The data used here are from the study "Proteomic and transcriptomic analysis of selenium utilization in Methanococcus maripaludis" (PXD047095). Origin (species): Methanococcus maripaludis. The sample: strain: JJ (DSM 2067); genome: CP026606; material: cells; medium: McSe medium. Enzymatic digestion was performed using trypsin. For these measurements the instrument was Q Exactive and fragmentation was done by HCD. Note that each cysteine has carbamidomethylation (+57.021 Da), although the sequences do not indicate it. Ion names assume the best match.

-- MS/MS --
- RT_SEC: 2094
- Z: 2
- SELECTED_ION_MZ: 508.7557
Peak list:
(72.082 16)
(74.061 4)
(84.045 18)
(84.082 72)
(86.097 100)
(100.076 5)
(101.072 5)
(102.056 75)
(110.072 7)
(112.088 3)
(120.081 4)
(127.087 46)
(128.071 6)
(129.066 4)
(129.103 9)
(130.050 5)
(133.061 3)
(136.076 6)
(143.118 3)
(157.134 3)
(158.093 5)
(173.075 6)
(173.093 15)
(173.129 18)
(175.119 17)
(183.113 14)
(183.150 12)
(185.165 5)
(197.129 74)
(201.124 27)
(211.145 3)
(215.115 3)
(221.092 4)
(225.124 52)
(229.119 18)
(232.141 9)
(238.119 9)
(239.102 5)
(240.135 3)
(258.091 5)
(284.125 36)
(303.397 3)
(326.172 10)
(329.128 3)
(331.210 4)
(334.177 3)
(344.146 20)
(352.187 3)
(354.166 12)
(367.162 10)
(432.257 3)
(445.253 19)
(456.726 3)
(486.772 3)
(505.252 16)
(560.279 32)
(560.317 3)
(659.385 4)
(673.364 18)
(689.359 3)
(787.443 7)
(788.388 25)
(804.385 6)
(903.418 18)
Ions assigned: 175.119 -> y1+ +R | 232.141 -> y2+ +G | 331.210 -> y3+ +V | 445.253 -> y4+ +N | 560.279 -> y5+ +D | 673.364 -> y6+ +I | 788.388 -> y7+ +D | 903.418 -> y8+ +N[Deamidated] | 229.119 -> b2+ +LN[Deamidated] | 344.146 -> b3+ +D | 158.093 -> y1-NH3+ | 215.115 -> y2-NH3+ | 201.124 -> a2+ | 72.082 -> Imm-V | 86.097 -> Imm-L/I | 112.088 -> Imm-R-NH3
ID: LN[Deamidated]DIDNVGR
Match confidence: high, 99%
Chemical formula: C41H69N13O17; Theoretical neutral mass: 1015.4934 Da; Precursor mass error: +3.4 ppm; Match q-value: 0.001; Source protein: Alanine--tRNA ligase (alaS, P61710); Protein positions: 129-137; Taxon: Methanococcus maripaludis; Neutral mass: 1015.497 Da; Order taken from the database: none